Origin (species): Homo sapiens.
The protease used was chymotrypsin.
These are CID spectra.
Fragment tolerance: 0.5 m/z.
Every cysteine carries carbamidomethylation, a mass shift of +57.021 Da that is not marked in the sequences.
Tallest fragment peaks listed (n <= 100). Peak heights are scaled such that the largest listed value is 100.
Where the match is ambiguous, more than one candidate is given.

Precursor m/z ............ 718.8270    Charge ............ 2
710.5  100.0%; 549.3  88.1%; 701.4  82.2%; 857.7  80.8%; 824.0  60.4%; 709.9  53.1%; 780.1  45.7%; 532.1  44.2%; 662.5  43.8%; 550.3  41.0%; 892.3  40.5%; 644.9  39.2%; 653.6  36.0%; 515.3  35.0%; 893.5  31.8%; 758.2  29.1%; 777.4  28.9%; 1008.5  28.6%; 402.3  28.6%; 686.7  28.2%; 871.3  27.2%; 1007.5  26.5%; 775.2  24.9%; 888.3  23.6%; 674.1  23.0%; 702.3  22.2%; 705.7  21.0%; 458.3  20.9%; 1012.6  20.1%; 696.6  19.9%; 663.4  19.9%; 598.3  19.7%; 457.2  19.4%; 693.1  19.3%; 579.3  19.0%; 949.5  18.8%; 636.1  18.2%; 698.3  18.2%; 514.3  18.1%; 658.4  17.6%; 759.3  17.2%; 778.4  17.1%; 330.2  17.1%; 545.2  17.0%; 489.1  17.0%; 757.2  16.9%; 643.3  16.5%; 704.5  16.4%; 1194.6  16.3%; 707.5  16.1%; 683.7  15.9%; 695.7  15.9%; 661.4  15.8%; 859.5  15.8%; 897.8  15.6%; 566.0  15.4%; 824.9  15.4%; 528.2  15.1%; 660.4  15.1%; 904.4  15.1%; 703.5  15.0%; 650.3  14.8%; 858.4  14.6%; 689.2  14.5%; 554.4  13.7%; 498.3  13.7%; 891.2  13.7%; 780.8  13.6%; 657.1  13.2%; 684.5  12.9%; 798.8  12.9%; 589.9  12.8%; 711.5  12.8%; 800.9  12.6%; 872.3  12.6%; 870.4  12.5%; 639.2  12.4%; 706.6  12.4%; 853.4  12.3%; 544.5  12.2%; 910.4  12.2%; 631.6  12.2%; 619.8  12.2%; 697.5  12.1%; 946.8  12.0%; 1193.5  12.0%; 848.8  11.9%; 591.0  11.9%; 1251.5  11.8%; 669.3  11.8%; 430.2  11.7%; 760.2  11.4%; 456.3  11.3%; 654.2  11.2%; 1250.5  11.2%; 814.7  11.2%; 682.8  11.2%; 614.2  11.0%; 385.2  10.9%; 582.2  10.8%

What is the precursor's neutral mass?
1435.639 Da, the result of (m/z minus 1.00728) times 2.

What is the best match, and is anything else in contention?
WGGEDDDIFNRL
Probability correct: 0.95

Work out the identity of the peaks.
549.3 [y4+], 709.9 [precursor-H2O++], 662.5 [y5+], 550.3 [y4+ isotope], 892.3 [y7+], 653.6 [b11++], 777.4 [y6+], 402.3 [y3+], 1007.5 [y8+], 775.2 [b7+], 888.3 [b8+], 663.4 [y5+ isotope], 778.4 [y6+ isotope], 545.2 [b5+], 757.2 [b7-H2O+], 870.4 [b8-H2O+], 1193.5 [y10+], 430.2 [b4+], 385.2 [y3-NH3+]

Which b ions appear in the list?
b4, b5, b7, b8 and b11.